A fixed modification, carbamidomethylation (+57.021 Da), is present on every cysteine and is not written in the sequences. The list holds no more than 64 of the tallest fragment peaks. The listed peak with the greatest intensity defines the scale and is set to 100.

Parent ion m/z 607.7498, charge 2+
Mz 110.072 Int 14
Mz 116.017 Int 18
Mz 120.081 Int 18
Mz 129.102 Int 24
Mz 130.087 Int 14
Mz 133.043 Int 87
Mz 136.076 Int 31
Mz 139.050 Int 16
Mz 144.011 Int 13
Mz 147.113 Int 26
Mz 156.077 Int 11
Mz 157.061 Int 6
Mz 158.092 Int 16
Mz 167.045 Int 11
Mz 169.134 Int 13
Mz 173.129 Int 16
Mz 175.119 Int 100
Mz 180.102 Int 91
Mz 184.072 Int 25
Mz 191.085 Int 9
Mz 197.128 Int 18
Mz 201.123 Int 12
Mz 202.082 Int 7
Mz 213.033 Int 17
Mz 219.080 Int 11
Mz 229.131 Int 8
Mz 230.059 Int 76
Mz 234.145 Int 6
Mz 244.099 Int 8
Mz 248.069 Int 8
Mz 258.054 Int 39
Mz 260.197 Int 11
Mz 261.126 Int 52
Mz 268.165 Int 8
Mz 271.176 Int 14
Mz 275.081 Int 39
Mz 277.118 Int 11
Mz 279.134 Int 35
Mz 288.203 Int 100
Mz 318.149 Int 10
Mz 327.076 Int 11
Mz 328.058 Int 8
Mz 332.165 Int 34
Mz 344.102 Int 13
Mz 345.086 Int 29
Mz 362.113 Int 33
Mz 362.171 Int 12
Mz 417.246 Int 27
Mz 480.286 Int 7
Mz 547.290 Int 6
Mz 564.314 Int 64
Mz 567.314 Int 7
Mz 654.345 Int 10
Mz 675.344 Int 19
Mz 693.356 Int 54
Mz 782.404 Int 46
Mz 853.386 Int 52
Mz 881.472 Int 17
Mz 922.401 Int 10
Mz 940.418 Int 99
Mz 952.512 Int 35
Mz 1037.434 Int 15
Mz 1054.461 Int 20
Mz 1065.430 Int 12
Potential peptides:
- CNSCEFEIR 0.99
Mods: only the fixed ones | Calculated monoisotopic mass: 1213.4856 Da | Precursor mass error: -0.4 ppm | Precursor neutral mass: 1213.485 Da | Order not shown by the fragments: none
What each peak is: 175.119: y1 | 288.203: y2 | 417.246: y3 | 564.314: y4 | 693.356: y5 | 853.386: y6 | 940.418: y7 | 1054.461: y8 | 275.081: b2 | 362.113: b3 | 158.092: y1-17 | 271.176: y2-17 | 547.290: y4-17 | 675.344: y5-18 | 922.401: y7-18 | 1037.434: y8-17 | 258.054: b2-17 | 344.102: b3-18 | 345.086: b3-17 | 133.043: a1 | 184.072: NS-18 internal | 202.082: NS internal | 230.059: SC-18 internal | 248.069: SC internal | 277.118: EF internal | 120.081: immonium F

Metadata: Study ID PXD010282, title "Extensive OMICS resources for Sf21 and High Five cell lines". Organisms in this study: Spodoptera frugiperda and Trichoplusia ni. The sample: strain: Sf21; material: cells; extract: tryptic peptides, high pH reversed-phase prefractionated; method: MaxQuant Andromeda peak list, HCD FTMS. Digestion: trypsin. Where isotope peaks gave a fragment's charge, it was converted to its singly charged m/z.